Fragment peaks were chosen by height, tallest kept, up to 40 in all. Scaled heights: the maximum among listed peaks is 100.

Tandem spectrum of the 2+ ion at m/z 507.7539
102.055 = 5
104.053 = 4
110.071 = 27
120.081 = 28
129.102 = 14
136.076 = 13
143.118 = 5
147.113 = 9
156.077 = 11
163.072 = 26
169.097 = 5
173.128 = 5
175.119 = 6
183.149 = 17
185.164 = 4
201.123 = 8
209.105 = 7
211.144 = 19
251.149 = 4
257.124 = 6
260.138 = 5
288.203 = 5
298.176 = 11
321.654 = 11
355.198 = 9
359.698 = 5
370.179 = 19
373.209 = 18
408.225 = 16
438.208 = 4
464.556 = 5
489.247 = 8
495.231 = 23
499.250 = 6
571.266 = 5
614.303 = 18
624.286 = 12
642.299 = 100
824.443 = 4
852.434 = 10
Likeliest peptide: HASAAGFPLSG (high)
Mods: none; Calculated monoisotopic mass: 1013.4930 Da; Cleavages seen: 6 of 10; Residues the ladder does not order: H1-A2, S3-A5, S10-G11
Fragment ions: {"imm. H": 110.071, "imm. F": 120.081, "y2": 163.072, "internal LS-CO": 173.128, "internal PL-CO": 183.149, "internal LS": 201.123, "b2": 209.105, "internal PL": 211.144, "internal PLS": 298.176, "b7 2+": 321.654, "y4-H2O": 355.198, "b8 2+": 370.179, "y4": 373.209, "b5": 438.208, "b6": 495.231, "a7": 614.303, "b7-H2O": 624.286, "b7": 642.299, "a9": 824.443, "b9": 852.434}

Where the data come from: Instrument: Orbitrap Fusion ETD; fragmentation: HCD. The peptides are synthetic standards.